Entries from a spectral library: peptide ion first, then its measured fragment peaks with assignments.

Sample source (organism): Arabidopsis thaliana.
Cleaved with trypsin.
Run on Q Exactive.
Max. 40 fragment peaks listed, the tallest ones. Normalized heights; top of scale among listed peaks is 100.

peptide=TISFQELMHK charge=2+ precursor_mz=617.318
    142.122:6
    143.117:5
    147.113:9 <y1>
    159.107:11
    175.119:8
    187.144:100 <a2>
    199.181:8
    207.113:9
    211.109:6
    215.139:21 <b2>
    227.176:6
    228.134:7
    244.165:7
    263.138:20
    266.160:9 <y2-H2O>
    284.169:11 <y2>
    302.170:6 <b3>
    415.213:11 <y3>
    436.425:4
    510.252:12 <y8²⁺>
    528.296:6 <y4>
    599.803:5
    600.315:10
    605.298:5
    636.352:6
    644.375:10
    650.360:5
    657.341:8 <y5>
    673.367:7
    705.371:10
    737.396:5
    772.441:6
    785.397:11 <y6>
    891.421:5
    932.465:12 <y7>
    950.475:5
    966.025:6
    977.511:6
    1006.514:46
    1019.497:85 <y8>
Confidence in the match: high

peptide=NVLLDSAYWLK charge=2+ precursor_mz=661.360
    141.102:12
    143.045:10
    147.113:19 <y1>
    159.092:10 <immonium W>
    169.096:18
    185.120:23
    186.124:100 <a2>
    187.089:13
    187.144:20
    197.129:18
    199.180:10
    201.112:27
    204.134:15
    214.119:52 <b2>
    215.142:11
    219.151:26
    242.077:17
    274.119:46
    301.187:96
    302.114:26
    327.202:32 <b3>
    344.198:29
    349.170:10
    359.136:27
    445.208:15
    446.275:17 <y3>
    500.282:15
    690.366:15
    708.931:16
    767.410:18 <y6>
    849.416:10
    860.470:69
    862.469:14
    882.439:43 <y7>
    959.543:32
    995.520:50 <y8>
    1018.553:17
    1106.596:42
    1108.604:81 <y9>
    1207.648:22
Confidence in the match: high

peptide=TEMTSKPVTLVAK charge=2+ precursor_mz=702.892
    147.113:22 <y1>
    175.119:19
    200.140:9 <y2-H2O>
    203.101:36 <a2>
    213.088:9 <b2-H2O>
    216.135:12 <internal SK>
    218.150:48 <y2>
    228.134:10
    231.098:83 <b2>
    298.178:10 <internal PVT>
    300.120:10
    317.219:15 <y3>
    362.139:19 <b3>
    411.262:12 <internal PVTL>
    463.187:11 <b4>
    510.327:17 <internal PVTLV>
    522.329:18 <y10²⁺>
    531.353:9 <y5>
    578.844:9 <y11-H2O²⁺>
    587.847:63 <y11²⁺>
    652.370:14 <y12²⁺>
    664.648:20
    680.874:9
    693.888:32 <precursor-H2O²⁺>
    714.414:46
    727.471:100 <y7>
    755.890:27
    824.412:29
    855.573:15 <y8>
    881.921:9
    930.950:11
    938.957:16
    942.599:39 <y9>
    957.540:15
    975.477:13 <b9>
    1043.646:43 <y10>
    1070.558:12 <b10-H2O>
    1088.571:22 <b10>
    1174.687:36 <y11>
    1187.630:18 <b11>
Confidence in the match: high